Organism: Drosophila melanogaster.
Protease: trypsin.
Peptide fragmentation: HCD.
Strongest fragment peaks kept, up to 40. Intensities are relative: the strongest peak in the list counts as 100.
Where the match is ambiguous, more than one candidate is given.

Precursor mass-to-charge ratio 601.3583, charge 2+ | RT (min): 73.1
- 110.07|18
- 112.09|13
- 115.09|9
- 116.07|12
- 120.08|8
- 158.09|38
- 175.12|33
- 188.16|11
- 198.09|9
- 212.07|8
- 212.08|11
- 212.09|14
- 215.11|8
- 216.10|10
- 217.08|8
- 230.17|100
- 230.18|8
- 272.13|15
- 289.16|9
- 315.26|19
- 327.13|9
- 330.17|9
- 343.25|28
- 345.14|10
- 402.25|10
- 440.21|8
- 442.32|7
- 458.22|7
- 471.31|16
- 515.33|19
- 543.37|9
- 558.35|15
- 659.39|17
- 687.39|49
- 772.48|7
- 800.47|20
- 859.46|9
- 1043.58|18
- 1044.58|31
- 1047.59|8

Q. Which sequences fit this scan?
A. (+229.16)-LQSELLGGR, 99%

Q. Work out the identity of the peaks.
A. 175.12 y1, 289.16 y3, 402.25 y4, 515.33 y5, 859.46 y8, 343.25 b1, 471.31 b2, 558.35 b3, 687.39 b4, 800.47 b5, 158.09 y1-NH3, 215.11 y2-NH3, 272.13 y3-NH3, 315.26 a1, 659.39 a4, 772.48 a5, 198.09 internal-QS-H2O, 216.10 internal-QS, 217.08 internal-SE, 327.13 internal-QSE-H2O, 330.17 internal-SEL, 345.14 internal-QSE, 458.22 internal-QSEL, 112.09 imm R-NH3, 230.17 tag ion

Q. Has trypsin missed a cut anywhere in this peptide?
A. Count: 0.

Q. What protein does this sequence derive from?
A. Ribosomal RNA-processing protein 8 (CG7137, Q7K2B0), residues 146 to 154.

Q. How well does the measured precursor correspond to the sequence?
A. Computed m/z 601.3587, giving -0.7 ppm error.

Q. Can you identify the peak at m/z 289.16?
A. m/z 289.16 represents y3, namely the last 3 residues (GGR), charge 1+.